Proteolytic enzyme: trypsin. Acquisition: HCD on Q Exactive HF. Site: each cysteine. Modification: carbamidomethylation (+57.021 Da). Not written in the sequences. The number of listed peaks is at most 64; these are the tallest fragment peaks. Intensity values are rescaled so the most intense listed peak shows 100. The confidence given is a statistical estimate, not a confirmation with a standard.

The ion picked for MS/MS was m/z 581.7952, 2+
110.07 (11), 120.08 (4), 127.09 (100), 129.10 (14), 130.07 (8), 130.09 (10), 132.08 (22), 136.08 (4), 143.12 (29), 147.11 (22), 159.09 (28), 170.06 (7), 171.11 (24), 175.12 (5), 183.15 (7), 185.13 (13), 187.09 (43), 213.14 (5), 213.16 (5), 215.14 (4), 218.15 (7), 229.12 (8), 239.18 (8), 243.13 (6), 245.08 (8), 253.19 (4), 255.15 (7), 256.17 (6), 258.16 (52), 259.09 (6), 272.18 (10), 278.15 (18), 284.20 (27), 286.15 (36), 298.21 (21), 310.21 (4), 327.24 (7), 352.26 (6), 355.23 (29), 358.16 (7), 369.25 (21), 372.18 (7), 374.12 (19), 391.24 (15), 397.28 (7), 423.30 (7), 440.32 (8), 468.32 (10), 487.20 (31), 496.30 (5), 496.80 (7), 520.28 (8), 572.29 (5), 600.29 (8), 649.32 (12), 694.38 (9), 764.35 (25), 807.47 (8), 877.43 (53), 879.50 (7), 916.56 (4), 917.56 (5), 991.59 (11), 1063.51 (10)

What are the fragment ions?
y1+ +K = 147.11; y2+ +M = 278.15; y3+ +L = 391.24; y4+ +E = 520.28; y5+ +E = 649.32; y6+ +D = 764.35; y7+ +L = 877.43; y8+ +W = 1063.51; b2+ +VW = 286.15; y1-H2O+ = 129.10; y1-NH3+ = 130.09; a2+ = 258.16; LDE internal = 358.16; EEL internal = 372.18; DEE internal = 374.12; LDEE internal = 487.20; immonium W = 159.09

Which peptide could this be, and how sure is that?
1. VWLDEELMK	confident

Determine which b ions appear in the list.
b2.

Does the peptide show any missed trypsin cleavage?
Zero missed sites.

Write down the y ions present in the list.
y1, y2, y3, y4, y5, y6, y7 and y8.